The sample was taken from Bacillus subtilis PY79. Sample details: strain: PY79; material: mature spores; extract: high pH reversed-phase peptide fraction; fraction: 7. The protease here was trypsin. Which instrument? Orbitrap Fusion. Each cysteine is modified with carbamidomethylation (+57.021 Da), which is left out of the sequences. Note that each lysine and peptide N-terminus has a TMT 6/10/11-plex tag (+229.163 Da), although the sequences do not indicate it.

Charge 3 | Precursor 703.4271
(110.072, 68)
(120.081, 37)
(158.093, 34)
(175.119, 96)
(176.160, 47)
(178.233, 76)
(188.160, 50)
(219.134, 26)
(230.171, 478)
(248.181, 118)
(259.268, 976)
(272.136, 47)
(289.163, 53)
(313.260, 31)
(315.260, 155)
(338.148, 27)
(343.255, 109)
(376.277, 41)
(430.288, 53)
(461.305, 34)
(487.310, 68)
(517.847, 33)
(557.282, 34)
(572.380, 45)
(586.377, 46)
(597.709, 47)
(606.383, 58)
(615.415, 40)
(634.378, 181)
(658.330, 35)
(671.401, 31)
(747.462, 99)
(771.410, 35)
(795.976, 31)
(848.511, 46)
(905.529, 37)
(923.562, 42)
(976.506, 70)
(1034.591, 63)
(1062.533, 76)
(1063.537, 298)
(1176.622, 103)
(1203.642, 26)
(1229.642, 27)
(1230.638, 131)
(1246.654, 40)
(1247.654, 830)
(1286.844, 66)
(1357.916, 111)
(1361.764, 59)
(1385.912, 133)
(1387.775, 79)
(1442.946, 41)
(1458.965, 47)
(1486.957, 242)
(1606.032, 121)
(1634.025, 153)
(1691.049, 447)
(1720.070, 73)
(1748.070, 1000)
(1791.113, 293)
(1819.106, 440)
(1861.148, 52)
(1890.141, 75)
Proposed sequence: VKKGEGVTFGGAALS
Certainty: 99%
Other possibilities: none
Formula: C87[13C]12H165N20[15N]3O26 | Share of listed intensity explained: 44% | From protein: Phosphoribosylformylglycinamidine cyclo-ligase (purM, P12043) | Position in protein: 332-346 | Organism: Bacillus subtilis | Neutral mass: 2107.259 Da | Residues the ladder does not order: V1-E5, L14-S15
Ions assigned:
(110.072, 68) unknown
(120.081, 37) imm(F)
(158.093, 34) unknown
(175.119, 96) unknown
(176.160, 47) unknown
(178.233, 76) unknown
(188.160, 50) unknown
(219.134, 26) y2
(230.171, 478) tag ion
(248.181, 118) unknown
(259.268, 976) unknown
(272.136, 47) unknown
(289.163, 53) unknown
(313.260, 31) unknown
(315.260, 155) unknown
(338.148, 27) unknown
(343.255, 109) unknown
(376.277, 41) unknown
(430.288, 53) unknown
(461.305, 34) unknown
(487.310, 68) unknown
(517.847, 33) unknown
(557.282, 34) unknown
(572.380, 45) unknown
(586.377, 46) unknown
(597.709, 47) unknown
(606.383, 58) unknown
(615.415, 40) b5++
(634.378, 181) unknown
(658.330, 35) unknown
(671.401, 31) unknown
(747.462, 99) unknown
(771.410, 35) unknown
(795.976, 31) unknown
(848.511, 46) unknown
(905.529, 37) unknown
(923.562, 42) unknown
(976.506, 70) unknown
(1034.591, 63) unknown
(1062.533, 76) unknown
(1063.537, 298) unknown
(1176.622, 103) unknown
(1203.642, 26) unknown
(1229.642, 27) unknown
(1230.638, 131) unknown
(1246.654, 40) unknown
(1247.654, 830) unknown
(1286.844, 66) b6
(1357.916, 111) a7
(1361.764, 59) unknown
(1385.912, 133) b7
(1387.775, 79) unknown
(1442.946, 41) unknown
(1458.965, 47) a8
(1486.957, 242) b8
(1606.032, 121) a9
(1634.025, 153) b9
(1691.049, 447) b10
(1720.070, 73) a11
(1748.070, 1000) b11
(1791.113, 293) a12
(1819.106, 440) b12
(1861.148, 52) unknown
(1890.141, 75) b13